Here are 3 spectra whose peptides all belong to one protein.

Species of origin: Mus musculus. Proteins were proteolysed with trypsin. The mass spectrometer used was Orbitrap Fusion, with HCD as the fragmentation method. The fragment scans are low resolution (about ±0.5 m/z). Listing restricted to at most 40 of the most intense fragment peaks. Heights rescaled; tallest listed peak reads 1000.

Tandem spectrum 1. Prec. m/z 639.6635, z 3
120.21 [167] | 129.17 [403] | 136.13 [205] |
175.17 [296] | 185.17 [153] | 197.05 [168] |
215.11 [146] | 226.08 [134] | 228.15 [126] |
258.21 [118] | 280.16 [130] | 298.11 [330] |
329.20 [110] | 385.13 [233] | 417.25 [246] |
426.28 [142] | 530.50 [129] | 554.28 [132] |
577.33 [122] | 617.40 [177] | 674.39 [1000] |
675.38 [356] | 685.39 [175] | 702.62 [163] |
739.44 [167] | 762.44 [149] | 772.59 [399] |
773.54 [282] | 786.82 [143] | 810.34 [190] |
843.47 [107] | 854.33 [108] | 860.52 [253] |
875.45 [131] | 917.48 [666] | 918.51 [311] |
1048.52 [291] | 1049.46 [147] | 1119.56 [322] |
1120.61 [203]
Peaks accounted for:
- 175.17: y1 +R
- 417.25: y3 +LE
- 617.40: y5 +SL
- 674.39: y6 +G
- 860.52: y8 +SV
- 917.48: y9 +G
- 1048.52: y10 +M
- 1119.56: y11 +A
- 215.11: b2 +(+42.01)-AT
- 197.05: b2-H2O
- 298.11: b3-H2O
- 385.13: b4-H2O
- 426.28: b10-H2O^2+
- 685.39: b8 or b16-H2O^2+
- 675.38: y6 M+1
- 918.51: y9 M+1
- 1049.46: y10 M+1
- 1120.61: y11 M+1
Match: (+42.01)-ATTSGPAGIAMGSVGSLLER
Est. probability: 0.99

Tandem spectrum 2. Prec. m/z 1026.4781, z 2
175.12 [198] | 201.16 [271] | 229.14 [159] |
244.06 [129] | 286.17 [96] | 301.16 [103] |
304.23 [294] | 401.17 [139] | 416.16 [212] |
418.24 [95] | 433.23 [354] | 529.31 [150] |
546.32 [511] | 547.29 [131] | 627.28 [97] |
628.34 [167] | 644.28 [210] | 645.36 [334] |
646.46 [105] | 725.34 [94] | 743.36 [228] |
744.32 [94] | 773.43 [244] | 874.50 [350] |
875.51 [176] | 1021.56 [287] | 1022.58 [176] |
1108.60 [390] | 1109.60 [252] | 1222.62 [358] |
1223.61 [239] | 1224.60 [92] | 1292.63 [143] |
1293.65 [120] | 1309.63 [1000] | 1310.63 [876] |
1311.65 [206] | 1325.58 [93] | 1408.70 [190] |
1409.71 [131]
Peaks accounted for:
- 175.12: y1 +R
- 304.23: y2 +E
- 433.23: y3 +E
- 546.32: y4 +L
- 645.36: y5 +V
- 773.43: y6 +Q
- 874.50: y7 +T
- 1021.56: y8 +F
- 1108.60: y9 +S
- 1222.62: y10 +N
- 1309.63: y11 +S
- 1408.70: y12 +V
- 229.14: b2 +DL
- 286.17: b3 +G
- 401.17: b4 +D
- 644.28: b6 +QD
- 743.36: b7 +V
- 416.16: y3-NH3
- 628.34: y5-NH3
- 1292.63: y11-NH3
- 627.28: b6-NH3
- 725.34: b7-H2O
- 201.16: a2
- 529.31: b5 or y4-NH3
- 547.29: y4 M+1
- 646.46: y5 M+1
- 744.32: b7 M+1
- 875.51: y7 M+1
- 1022.58: y8 M+1
- 1109.60: y9 M+1
- 1223.61: y10 M+1
- 1293.65: y11-NH3 M+1
- 1310.63: y11 M+1
- 1409.71: y12 M+1
Match: DLGDQDVSNSFTQVLEER
Est. probability: 0.99

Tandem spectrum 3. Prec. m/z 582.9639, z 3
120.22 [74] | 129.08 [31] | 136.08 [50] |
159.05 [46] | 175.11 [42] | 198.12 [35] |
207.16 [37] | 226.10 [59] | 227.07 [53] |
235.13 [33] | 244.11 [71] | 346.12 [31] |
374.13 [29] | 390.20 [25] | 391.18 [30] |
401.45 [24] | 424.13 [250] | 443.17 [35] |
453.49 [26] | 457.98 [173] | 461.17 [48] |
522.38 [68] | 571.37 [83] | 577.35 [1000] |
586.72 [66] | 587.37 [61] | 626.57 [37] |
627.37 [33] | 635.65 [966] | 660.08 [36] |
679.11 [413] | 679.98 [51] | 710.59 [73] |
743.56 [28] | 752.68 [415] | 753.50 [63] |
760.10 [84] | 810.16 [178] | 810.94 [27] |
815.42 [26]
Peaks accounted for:
- 175.11: y1 +R
- 390.20: y4 +AGS
- 401.45: y8^2+
- 457.98: y9^2+ +L
- 522.38: y10^2+ +E
- 635.65: y12^2+ +PE
- 424.13: y12^3+
- 679.11: y13^2+ +S
- 752.68: y14^2+ +F
- 810.16: y15^2+ +D
- 391.18: b3 +QDF
- 226.10: b2-H2O
- 374.13: b3-NH3
- 461.17: b4-NH3
- 815.42: b7-H2O
- 577.35: parent-H2O^3+
- 120.22: immonium F
Match: QDFSPEELRAALAGSR
Est. probability: 0.99

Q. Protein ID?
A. NEDD4-binding protein 3 (N4bp3, Q8C7U1).

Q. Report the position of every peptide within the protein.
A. ATTSGPAGIAMGSVGSLLER (2-21), QDFSPEELRAALAGSR (22-37), DLGDQDVSNSFTQVLEER (265-282).

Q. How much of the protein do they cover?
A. Of the 537 residues in the protein, the peptides cover 54, or 10%.